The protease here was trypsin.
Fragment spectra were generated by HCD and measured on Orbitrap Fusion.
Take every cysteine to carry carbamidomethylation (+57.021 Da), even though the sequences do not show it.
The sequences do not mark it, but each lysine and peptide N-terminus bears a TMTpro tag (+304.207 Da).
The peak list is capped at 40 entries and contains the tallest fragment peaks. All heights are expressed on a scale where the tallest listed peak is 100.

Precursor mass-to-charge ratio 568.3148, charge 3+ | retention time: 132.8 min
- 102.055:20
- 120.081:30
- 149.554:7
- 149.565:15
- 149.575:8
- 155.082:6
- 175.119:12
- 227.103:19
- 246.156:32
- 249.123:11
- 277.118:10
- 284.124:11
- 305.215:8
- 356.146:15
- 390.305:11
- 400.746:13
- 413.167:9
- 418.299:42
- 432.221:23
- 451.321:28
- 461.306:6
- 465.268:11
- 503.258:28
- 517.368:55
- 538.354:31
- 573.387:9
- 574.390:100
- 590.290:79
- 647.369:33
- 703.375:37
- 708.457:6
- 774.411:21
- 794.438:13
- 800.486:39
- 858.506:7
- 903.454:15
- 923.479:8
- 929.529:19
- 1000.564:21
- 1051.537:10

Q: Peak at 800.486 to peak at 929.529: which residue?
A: Gap of 129.043 observed, consistent with residue mass 129.043 for glutamate (E).

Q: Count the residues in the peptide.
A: Length: 14 residues.

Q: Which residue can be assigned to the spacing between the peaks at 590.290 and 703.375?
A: The observed gap, 113.085, agrees with the residue mass of leucine or isoleucine (L/I), 113.084.

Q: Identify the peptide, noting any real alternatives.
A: LVGPEEALSAGEAR [0.99]

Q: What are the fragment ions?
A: y1 175.119 | y2 246.156 | y4 432.221 | y5 503.258 | y6 590.290 | y7 703.375 | y8 774.411 | y9 903.454 | b1 418.299 | b2 517.368 | b3 574.390 | b5 800.486 | b6 929.529 | b7 1000.564 | a1 390.305 | int. GP 155.082 | int. PE 227.103 | int. GPE 284.124 | int. PEE 356.146 | int. GPEE 413.167 | imm. E 102.055 | whole tag 305.215

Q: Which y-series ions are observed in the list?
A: y1, y2, y4, y5, y6, y7, y8 and y9.

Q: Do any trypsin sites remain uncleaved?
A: No, none.